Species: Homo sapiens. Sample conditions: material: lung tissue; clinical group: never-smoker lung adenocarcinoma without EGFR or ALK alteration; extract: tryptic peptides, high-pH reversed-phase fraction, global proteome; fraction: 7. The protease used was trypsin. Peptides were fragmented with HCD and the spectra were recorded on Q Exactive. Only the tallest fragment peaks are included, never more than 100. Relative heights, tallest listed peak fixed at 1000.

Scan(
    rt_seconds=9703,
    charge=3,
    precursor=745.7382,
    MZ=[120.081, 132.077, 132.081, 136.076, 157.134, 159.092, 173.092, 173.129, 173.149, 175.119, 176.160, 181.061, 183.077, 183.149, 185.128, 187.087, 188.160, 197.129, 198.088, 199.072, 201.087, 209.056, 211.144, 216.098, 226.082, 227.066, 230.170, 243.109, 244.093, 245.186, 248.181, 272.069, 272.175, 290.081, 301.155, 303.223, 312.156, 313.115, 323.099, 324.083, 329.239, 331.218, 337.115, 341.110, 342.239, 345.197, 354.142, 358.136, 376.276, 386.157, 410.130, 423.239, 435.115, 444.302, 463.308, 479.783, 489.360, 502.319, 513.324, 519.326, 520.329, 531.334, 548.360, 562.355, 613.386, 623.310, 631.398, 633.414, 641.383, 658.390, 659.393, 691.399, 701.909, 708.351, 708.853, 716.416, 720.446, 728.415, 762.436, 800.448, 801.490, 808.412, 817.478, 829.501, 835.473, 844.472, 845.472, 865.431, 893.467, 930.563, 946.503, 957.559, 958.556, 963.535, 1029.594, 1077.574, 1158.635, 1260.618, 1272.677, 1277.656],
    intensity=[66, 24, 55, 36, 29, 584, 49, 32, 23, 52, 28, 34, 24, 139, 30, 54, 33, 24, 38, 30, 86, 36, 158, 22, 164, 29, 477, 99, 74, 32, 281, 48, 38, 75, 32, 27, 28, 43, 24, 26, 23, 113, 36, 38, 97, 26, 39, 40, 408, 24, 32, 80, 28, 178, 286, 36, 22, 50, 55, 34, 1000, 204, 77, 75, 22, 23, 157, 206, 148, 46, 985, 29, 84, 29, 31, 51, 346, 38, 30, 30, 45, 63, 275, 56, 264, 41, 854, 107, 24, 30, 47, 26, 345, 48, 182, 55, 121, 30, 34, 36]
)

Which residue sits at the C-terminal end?
Lysine (K).

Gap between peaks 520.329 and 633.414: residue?
A gap of 113.085 fits leucine or isoleucine (L/I), residue mass 113.084.

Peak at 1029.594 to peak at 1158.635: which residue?
The match is glutamate (E): gap 129.041, residue mass 129.043.

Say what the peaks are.
y1 +K[+229.1629] 376.276; y2 +S 463.308; y3 +G 520.329; y4 +L 633.414; y5 +S 720.446; y6 +D 835.473; y7 +Q 963.535; y8 +N 1077.574; y10 +AE 1277.656; b1 +[+229.1629]-T 331.218; b2 +L 444.302; b3 +S 531.334; b4 +Q 659.393; b5 +W 845.472; b6 +I 958.556; b7 +A 1029.594; b8 +E 1158.635; b9 +N 1272.677; y3-H2O 502.319; y7-NH3 946.503; y10-NH3 1260.618; b3-H2O 513.324; b4-H2O 641.383; a1 303.223; a4 631.398; a5 817.478; a6 930.563; int IA-CO 157.134; int AE-CO 173.092; int AE-H2O 183.077; int IA 185.128; int SQ-H2O 198.088; int AE 201.087; int SQ 216.098; int EN-H2O 226.082; int NQ 243.109; int EN 244.093; int NQD 358.136; immonium W 159.092; intact tag 230.170

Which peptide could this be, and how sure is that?
[+229.1629]-TLSQWIAENQDSLGSK[+229.1629] (0.99)

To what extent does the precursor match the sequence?
theoretical_mz=745.7389; error=-0.9 ppm.

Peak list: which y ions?
y1, y2, y3, y4, y5, y6, y7, y8 and y10.

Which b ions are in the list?
b1, b2, b3, b4, b5, b6, b7, b8 and b9.

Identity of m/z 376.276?
m/z 376.276 represents y1, namely the last residue (K), charge 1+.